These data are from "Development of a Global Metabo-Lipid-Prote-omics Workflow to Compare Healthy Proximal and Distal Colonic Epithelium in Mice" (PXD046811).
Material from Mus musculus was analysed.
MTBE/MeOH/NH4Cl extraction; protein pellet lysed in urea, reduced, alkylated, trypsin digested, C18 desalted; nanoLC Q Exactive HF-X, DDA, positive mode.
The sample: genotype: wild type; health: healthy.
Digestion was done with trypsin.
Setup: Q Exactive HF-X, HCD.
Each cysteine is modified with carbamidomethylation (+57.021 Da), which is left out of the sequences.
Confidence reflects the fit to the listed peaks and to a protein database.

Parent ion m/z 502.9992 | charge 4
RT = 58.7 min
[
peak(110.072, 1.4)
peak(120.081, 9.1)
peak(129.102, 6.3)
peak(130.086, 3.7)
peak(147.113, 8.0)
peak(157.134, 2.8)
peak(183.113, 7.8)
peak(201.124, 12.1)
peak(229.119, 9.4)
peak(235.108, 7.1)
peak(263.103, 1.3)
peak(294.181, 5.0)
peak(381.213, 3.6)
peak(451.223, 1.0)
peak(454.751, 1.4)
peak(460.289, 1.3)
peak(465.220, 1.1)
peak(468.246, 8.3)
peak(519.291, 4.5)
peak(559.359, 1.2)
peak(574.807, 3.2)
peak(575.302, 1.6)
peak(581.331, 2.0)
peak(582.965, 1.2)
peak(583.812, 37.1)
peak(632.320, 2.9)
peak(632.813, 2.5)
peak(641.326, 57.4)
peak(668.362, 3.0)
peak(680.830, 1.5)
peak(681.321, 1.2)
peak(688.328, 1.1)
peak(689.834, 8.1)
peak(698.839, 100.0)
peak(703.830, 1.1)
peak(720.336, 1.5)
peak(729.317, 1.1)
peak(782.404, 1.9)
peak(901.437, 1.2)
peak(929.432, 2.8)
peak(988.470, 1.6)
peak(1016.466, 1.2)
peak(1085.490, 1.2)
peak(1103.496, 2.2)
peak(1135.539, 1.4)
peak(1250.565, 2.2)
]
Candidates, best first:
1) EQNEEVIQKEHEMLPR | 0.60
2) ENDEIEAGIDGVVSMRFK | 0.15
3) other | 0.25
Neutral mass: 2007.968 Da
Fragment annotation, assuming the first: y6 at 782.404, b6 at 729.317, y9-H2O++ at 575.302, y10-NH3++ at 632.320, imm. H at 110.072
Probable second peptide in the scan: LDDERVNSLSSFK (3+, m/z 503.92): y1 at 147.113, b2 at 229.119, y2 at 294.181, y3 at 381.213, y4 at 468.246, y5 at 581.331, y6 at 668.362, b8 at 929.432